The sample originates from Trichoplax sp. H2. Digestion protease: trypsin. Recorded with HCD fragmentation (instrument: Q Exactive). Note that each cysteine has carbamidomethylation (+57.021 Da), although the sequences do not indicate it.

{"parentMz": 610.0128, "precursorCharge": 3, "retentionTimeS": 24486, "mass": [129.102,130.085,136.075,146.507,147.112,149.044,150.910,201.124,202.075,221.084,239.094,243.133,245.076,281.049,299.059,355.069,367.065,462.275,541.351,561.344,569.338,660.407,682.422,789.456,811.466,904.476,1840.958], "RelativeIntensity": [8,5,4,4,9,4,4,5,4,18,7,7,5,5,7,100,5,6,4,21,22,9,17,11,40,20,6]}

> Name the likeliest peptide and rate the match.
RIEGLLELDEVVAMLK (confidence 0.99)

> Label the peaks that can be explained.
ion	m/z
y(1)-H2O	129.10
y(1)-NH3	130.09
y(1)	147.11
internal IE	243.13
internal DE	245.08
y(4)	462.28
y(5)	561.34
b(5)	569.34
y(6)	660.41
b(6)	682.42
y(7)	789.46
b(7)	811.47
y(8)	904.48